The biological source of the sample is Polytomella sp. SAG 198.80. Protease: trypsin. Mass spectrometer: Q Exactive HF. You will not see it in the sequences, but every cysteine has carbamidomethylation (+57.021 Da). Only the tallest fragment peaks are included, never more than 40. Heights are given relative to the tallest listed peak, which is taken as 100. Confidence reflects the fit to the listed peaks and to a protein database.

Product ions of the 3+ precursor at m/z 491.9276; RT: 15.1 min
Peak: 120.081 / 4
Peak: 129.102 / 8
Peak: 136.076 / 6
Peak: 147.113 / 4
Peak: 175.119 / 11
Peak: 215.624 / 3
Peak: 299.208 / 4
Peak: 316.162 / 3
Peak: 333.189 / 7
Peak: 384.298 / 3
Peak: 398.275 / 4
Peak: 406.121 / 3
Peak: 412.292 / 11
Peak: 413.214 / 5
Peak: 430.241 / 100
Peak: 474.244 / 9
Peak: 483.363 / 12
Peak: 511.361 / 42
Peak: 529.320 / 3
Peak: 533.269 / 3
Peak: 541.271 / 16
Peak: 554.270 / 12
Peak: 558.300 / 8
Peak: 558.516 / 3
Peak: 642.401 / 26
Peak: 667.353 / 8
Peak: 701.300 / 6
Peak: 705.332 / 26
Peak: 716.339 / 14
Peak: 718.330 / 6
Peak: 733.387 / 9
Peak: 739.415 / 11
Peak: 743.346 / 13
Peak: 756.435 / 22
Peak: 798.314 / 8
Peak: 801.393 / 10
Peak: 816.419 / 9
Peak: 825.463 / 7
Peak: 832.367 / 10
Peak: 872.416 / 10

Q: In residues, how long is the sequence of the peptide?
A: 13 residues in total.

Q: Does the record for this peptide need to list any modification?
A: None.

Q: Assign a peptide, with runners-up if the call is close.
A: KGILVMNCQPSAR
Assignment confidence: 0.99

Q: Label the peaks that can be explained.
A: y(1) at 175.12; y(4)++ at 215.62; b(3) at 299.21; y(3)-NH3 at 316.16; y(3) at 333.19; a(4) at 384.30; internal MNC at 406.12; b(4) at 412.29; y(4)-NH3 at 413.21; y(4) at 430.24; a(5) at 483.36; b(5) at 511.36; y(5)-NH3 at 541.27; y(5) at 558.30; b(6) at 642.40; y(6)-NH3 at 701.30; y(6) at 718.33; b(7)-NH3 at 739.42; y(7) at 832.37

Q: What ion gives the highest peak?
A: m/z 430.241 represents y(4), namely the last 4 residues (PSAR), charge 1+.

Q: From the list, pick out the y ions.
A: y1, y3, y4, y5, y6 and y7.

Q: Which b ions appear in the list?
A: b3, b4, b5 and b6.